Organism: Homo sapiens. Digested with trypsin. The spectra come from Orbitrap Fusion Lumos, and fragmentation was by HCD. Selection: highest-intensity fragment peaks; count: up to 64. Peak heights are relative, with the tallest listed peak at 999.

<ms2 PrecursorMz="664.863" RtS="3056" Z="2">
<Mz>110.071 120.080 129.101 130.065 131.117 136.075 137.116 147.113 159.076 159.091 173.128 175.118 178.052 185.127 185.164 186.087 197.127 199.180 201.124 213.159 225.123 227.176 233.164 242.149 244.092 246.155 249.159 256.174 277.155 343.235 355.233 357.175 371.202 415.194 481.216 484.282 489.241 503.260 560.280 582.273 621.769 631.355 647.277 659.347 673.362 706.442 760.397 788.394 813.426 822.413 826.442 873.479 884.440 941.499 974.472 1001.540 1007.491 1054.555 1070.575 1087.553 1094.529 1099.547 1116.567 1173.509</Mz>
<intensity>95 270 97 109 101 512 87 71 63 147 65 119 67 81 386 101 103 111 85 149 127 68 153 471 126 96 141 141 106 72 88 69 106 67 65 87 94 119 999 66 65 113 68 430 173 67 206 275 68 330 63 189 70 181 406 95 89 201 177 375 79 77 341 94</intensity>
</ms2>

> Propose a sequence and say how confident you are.
VLDQIEFLDTK[Label:13C(6)15N(2)] [0.99]

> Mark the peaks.
y2	256.17
y3	371.20
y4	484.28
y5	631.36
y6	760.40
y7	873.48
y8	1001.54
y9	1116.57
b2	213.16
y1-18	137.12
y9-17	1099.55
b8-17	941.50
a2	185.16
internal-LDQ	357.18
imm F	120.08

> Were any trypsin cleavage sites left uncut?
The peptide contains none.

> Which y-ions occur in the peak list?
y2, y3, y4, y5, y6, y7, y8 and y9.